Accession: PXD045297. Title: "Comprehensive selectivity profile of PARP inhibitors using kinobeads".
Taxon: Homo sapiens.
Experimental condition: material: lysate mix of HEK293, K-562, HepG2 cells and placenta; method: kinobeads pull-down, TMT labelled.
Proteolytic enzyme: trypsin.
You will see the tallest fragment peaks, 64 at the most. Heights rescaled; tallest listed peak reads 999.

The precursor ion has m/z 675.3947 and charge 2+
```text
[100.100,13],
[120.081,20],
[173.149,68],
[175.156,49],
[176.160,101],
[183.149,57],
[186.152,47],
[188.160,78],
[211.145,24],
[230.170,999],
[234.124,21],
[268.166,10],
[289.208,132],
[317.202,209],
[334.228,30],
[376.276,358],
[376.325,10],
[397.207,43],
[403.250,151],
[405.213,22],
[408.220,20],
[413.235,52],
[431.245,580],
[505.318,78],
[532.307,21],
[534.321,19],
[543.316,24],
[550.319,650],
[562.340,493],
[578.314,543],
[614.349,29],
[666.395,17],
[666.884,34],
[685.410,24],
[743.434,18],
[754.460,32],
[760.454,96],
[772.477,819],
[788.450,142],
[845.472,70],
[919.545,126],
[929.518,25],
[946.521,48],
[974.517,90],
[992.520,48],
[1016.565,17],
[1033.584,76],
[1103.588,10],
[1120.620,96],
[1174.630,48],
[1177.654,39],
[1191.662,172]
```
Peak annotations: y1 +K(+229.16) at 376.276, y2 +E at 505.318, y3 +G at 562.340, y5 +PI at 772.477, y6 +F at 919.545, y7 +N at 1033.584, b1 +(+229.16)-S at 317.202, b2 +N at 431.245, b3 +F at 578.314, b5 +PI at 788.450, b6 +G at 845.472, b7 +E at 974.517, y5-18 at 754.460, y7-17 at 1016.565, b2-18 at 413.235, a1 at 289.208, a2 at 403.250, a3 at 550.319, a5 at 760.454, a7 at 946.521, precursor-18(2+) at 666.395, precursor-17(2+) at 666.884, internal PI-28 at 183.149, internal PI at 211.145, internal PIG at 268.166, internal PIGE at 397.207, immonium F at 120.081, whole tag at 230.170
Peptide call: (+229.16)-SNFPIGEK(+229.16), probability 0.99
Modified residues: a TMT 6/10/11-plex tag on the N-terminus and a TMT 6/10/11-plex tag on K8
Formula: C56[13C]8H102N12[15N]2O17
Calculated monoisotopic mass: 1348.7756 Da
Share of listed intensity explained: 85%
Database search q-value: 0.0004
Source protein: Cyclin-G-associated kinase (GAK, O14976)
Species: Homo sapiens
Observed mass: 1348.775 Da
Order taken from the database: P4-I5